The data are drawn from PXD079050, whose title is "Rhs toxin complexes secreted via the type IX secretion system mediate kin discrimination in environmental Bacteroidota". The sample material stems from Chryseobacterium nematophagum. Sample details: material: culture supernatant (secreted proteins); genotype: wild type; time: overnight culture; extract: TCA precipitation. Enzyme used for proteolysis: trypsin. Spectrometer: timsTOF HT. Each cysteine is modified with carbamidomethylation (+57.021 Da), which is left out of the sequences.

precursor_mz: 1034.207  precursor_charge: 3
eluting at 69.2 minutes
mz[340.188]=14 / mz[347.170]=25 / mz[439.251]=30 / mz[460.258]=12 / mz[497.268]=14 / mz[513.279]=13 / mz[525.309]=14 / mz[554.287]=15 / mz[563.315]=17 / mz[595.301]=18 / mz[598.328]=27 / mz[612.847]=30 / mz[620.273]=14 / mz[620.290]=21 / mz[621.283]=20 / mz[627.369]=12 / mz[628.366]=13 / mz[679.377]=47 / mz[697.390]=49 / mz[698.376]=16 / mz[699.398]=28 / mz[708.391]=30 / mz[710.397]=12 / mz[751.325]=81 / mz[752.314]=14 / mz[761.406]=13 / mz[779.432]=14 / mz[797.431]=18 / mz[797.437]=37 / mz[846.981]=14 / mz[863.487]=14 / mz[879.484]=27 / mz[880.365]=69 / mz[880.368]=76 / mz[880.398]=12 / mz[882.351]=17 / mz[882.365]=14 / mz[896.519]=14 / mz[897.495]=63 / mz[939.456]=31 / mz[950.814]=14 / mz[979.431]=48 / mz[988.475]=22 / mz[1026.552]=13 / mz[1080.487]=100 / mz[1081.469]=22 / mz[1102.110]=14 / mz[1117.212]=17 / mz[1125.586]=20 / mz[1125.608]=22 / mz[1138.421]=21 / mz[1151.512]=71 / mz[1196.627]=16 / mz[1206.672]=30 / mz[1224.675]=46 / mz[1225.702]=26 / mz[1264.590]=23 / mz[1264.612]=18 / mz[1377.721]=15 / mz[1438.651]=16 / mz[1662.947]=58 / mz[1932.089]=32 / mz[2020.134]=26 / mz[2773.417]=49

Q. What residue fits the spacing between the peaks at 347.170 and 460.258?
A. Subtraction gives 113.088, which matches the residue mass of leucine or isoleucine (L/I) (113.084).

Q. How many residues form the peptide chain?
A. Its length is 29 residues.

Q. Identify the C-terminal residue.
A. Arginine, written R.

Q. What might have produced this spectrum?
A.
- SLQPATVTVEVVPEIVSSLATVEMCIGDR, probability 99%

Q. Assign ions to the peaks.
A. 1080.487 y_9, 751.325 y_6, 1151.512 y_10, 880.365 y_7, 897.495 b_9, 1662.947 b_16, 697.390 b_7, 979.431 y_8, 679.377 b_7-H2O, 1224.675 b_12, 1932.089 b_19-H2O, 1206.672 b_12-H2O, 879.484 b_9-H2O, 598.328 b_6, 347.170 y_3, 1125.608 b_11, 620.290 y_5, 1264.612 y_11, 1438.651 y_13, 1377.721 y_26-H2O++, 340.188 PEI internal, 497.268 b_5, 1026.552 b_10, 460.258 y_4

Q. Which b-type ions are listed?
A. b5, b6, b7, b9, b10, b11, b12 and b16.

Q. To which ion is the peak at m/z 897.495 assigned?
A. m/z 897.495 corresponds to b_9, i.e. the first 9 residues (SLQPATVTV), charge 1+.

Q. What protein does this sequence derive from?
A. Gliding motility-associated C-terminal domain-containing protein (D1632_13400, A0A3M7L9A1), residues 542 to 570; the same sequence is also encoded elsewhere (other genes: 1).